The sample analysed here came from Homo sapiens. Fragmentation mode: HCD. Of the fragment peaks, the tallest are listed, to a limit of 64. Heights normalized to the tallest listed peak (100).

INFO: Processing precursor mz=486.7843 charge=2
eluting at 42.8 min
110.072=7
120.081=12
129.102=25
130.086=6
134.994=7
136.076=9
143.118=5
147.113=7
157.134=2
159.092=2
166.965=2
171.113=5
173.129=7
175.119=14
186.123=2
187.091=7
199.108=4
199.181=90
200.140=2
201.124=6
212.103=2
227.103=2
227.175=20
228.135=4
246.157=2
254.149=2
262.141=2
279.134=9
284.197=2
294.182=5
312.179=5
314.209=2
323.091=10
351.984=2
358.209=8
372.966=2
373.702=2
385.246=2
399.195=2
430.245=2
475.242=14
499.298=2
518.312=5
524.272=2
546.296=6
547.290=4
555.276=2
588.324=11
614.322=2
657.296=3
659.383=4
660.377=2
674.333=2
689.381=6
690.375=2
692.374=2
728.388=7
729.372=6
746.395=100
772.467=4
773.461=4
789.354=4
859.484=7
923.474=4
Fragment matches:
m/z 175.119: y1
m/z 312.179: y2
m/z 475.242: y3
m/z 588.324: y4
m/z 689.381: y5
m/z 746.395: y6
m/z 373.702: y6^2
m/z 859.484: y7
m/z 430.245: y7^2
m/z 227.175: b2
m/z 284.197: b3
m/z 385.246: b4
m/z 728.388: y6-H2O
m/z 729.372: y6-NH3
m/z 199.181: a2
m/z 143.118: int IG-CO
m/z 171.113: int IG
m/z 110.072: immonium H
m/z 136.076: immonium Y
Best candidate: LIGTLYHR
Chance of being right: 99%
Theoretical neutral mass: 971.5553 Da
Precursor error: -1.2 ppm
Intensity explained: 61%
Bonds covered: 7 of 7
Protein match: Serum paraoxonase/arylesterase 2 (PON2, Q15165)
Residues: 341-348
Neutral mass: 971.554 Da
Residues the ladder does not order: none